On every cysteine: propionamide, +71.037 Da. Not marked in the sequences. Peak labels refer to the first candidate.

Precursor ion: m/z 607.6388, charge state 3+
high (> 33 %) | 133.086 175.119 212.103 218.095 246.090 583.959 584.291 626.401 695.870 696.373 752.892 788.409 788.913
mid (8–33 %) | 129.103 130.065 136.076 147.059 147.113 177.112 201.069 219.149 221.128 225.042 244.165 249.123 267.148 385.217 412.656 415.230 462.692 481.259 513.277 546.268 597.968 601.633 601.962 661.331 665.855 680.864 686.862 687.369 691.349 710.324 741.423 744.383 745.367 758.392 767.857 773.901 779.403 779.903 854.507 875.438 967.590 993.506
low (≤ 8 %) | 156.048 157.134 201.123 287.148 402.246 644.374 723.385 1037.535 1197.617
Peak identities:
mz,ion
175.119,y1 +R
402.246,y3 +NL
695.870,y13 2+
752.892,y14 2+ +N
788.409,y15 2+ +A
875.438,y16 2+ +C
583.959,y16 3+
246.090,b2 +AC
385.217,y3-NH3
686.862,y13-H2O 2+
744.383,y14-NH3 2+
779.403,y15-H2O 2+
779.903,y15-NH3 2+
218.095,a2
601.633,prec-H2O 3+
601.962,prec-NH3 3+
584.291,y16 3+ M+1
696.373,y13 2+ M+1
788.913,y15 2+ M+1
Candidates:
  ACANPAAGSVILLENLR and a calcium ion in place of two protons (+37.947 Da), position not fixed by the fragments	0.40
  another sequence or form	0.60
Observed mass: 1819.895 Da

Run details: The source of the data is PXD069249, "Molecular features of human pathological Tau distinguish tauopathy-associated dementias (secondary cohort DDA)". Material from Homo sapiens was analysed. Brain homogenised, sarkosyl-insoluble fraction isolated, FASP digestion with trypsin, C18 desalting; nanoLC (120 min gradient, C18) on Q Exactive, label-free DDA with HCD. Sample details: material: brain tissue, Brodmann area 39; extract: sarkosyl-insoluble fraction; clinical group: Pick's disease. The digest was prepared with trypsin. Precursors were fragmented using HCD; instrument: Q Exactive HF.